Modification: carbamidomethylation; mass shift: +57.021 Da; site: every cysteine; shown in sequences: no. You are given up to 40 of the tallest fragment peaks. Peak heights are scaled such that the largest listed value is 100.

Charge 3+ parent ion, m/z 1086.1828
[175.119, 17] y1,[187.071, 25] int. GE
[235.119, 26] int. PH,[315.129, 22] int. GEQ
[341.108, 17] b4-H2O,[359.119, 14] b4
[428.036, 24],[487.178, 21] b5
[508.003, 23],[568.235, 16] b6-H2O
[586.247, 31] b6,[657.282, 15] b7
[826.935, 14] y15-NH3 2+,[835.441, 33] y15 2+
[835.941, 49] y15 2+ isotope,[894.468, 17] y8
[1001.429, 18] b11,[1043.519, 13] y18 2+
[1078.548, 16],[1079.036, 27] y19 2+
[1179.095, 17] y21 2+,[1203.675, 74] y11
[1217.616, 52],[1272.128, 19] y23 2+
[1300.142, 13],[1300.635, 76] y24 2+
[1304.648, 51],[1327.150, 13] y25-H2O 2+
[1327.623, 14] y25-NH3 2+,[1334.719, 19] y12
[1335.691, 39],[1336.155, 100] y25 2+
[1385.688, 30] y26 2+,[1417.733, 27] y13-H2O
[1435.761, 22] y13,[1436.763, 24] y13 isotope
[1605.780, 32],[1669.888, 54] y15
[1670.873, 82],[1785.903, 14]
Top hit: GDGEQVAGGETVAN[+0.9840]WDPHTMPVITEVSGFVR
Match probability: 70%
Runners-up: none of these, probability 30%

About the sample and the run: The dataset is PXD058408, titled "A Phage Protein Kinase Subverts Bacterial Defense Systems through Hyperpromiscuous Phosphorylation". Biological source: Escherichia coli. Sample conditions: material: cells. Cleaved with trypsin. Fragmentation by HCD.